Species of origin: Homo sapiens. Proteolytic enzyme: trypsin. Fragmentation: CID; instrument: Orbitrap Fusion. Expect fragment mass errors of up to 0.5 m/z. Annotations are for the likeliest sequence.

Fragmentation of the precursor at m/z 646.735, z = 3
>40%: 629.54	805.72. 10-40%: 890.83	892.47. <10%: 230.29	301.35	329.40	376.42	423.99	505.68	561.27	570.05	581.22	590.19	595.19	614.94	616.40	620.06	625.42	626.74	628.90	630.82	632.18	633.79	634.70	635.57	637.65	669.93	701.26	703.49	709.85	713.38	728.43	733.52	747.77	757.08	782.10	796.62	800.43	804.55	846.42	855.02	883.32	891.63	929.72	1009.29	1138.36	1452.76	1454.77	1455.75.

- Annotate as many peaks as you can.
  376.42 = y1 +K[+229.1629], 733.52 = y2 +K[+229.1629], 505.68 = y4^2+ +YL, 570.05 = y5^2+ +E, 713.38 = y8^2+ +STV, 757.08 = y9^2+ +S, 805.72 = y10^2+ +P, 329.40 = b1 +[+229.1629]-V, 929.72 = b7, 782.10 = b10^2+ +YLK[+229.1629], 796.62 = y10-18^2+, 301.35 = a1

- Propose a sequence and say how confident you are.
  #1 [+229.1629]-VPSSTVEYLK[+229.1629]K[+229.1629] (99%)

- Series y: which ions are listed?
  y1, y2, y4, y5, y8, y9 and y10.

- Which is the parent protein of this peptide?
  Mth938 domain-containing protein (AAMDC, Q9H7C9), residues 77 to 87.

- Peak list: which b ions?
  b1, b7 and b10.